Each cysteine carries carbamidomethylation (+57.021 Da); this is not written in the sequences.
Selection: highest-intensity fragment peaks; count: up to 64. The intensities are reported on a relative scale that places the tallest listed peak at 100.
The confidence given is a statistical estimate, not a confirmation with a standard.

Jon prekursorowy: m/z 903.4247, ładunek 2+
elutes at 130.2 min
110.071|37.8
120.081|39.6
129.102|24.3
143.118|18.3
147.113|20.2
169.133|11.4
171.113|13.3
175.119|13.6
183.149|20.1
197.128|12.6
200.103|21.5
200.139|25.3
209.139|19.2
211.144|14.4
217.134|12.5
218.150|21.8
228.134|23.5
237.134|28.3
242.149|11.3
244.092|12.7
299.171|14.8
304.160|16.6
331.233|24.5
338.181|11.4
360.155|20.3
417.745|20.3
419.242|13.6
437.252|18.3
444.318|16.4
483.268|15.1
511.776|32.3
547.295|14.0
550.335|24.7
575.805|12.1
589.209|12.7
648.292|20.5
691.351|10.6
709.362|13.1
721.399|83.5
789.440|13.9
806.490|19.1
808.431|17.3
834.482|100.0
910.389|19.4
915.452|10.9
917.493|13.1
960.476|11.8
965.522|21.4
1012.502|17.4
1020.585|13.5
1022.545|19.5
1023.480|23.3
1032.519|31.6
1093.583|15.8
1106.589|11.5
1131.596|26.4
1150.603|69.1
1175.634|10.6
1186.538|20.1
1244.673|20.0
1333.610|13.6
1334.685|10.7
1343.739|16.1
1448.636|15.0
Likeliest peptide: IPFDFYLCEMAFPR
Posterior probability: 0.90
Alternatives: none
Mods: only the fixed ones
Mass error: +1.7 ppm
Explained intensity: 14%
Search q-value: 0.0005
Taxon: Mus musculus
Observed mass: 1804.835 Da
Termini: one end was not made by the enzyme
Fragment ions: 120.081 -> imm(F), 175.119 -> y1, 183.149 -> a2, 211.144 -> b2, 419.242 -> y3, 910.389 -> y7, 1023.480 -> y8, 1186.538 -> y9, 1333.610 -> y10, 1448.636 -> y11

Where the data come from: The sample was sourced from Mus musculus. Digestion: trypsin. MS/MS on Orbitrap Exploris 480, fragmentation by HCD.